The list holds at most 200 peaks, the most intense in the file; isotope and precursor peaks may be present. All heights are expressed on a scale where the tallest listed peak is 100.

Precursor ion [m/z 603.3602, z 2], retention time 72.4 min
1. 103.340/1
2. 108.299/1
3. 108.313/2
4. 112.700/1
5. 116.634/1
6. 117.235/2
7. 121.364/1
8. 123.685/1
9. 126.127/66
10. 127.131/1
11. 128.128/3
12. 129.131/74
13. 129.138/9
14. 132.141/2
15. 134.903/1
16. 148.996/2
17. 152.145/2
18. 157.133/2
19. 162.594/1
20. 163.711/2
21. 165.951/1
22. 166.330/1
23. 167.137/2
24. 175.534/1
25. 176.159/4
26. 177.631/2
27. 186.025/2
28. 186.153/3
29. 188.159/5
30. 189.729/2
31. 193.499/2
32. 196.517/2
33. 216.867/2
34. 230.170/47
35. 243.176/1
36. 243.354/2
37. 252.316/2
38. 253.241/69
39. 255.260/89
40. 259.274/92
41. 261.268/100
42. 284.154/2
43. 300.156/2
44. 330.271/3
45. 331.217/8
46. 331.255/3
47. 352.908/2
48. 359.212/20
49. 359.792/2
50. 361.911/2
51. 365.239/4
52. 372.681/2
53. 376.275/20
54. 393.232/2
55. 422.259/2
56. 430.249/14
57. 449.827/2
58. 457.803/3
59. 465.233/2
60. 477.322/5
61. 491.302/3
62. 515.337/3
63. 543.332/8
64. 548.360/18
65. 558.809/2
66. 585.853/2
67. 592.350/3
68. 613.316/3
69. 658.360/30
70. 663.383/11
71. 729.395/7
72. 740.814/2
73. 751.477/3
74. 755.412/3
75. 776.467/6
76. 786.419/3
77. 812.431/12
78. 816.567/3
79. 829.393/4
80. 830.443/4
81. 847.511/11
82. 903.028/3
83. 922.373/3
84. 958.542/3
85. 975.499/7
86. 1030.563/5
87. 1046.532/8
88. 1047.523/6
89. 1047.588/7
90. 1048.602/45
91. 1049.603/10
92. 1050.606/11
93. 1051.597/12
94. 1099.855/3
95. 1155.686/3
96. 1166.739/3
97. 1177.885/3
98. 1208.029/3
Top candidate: [TMT6plex]-EALDATK[TMT6plex]
Probability correct: 99%
Molecular formula: C47[13C]8H94N10[15N]2O17
Calculated monoisotopic mass: 1204.7069 Da
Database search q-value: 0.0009
Peaks accounted for:
m/z 126.127: reporter ion
m/z 127.131: reporter ion
m/z 128.128: reporter ion
m/z 129.131: reporter ion
m/z 129.138: reporter ion
m/z 230.170: whole tag
m/z 300.156: internal ALD
m/z 331.217: a1
m/z 359.212: b1
m/z 376.275: y1
m/z 430.249: b2
m/z 477.322: y2
m/z 515.337: a3
m/z 543.332: b3
m/z 548.360: y3
m/z 658.360: b4
m/z 663.383: y4
m/z 729.395: b5
m/z 776.467: y5
m/z 812.431: b6-H2O
m/z 830.443: b6
m/z 847.511: y6

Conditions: Origin (species): Mytilus galloprovincialis. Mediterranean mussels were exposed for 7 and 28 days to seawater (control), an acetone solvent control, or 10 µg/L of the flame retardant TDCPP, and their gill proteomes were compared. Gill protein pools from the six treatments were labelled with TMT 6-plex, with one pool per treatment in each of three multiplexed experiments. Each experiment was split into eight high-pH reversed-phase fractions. Recorded for this sample: run type: fraction series; material: gills; mixed conditions: control, solvent control (acetone) and TDCPP 10 µg/L at 7 and 28 days; extract: high pH reversed-phase peptide fraction; fraction: fraction 3. Proteins were digested with trypsin. The instrument in this experiment was LTQ Orbitrap Elite.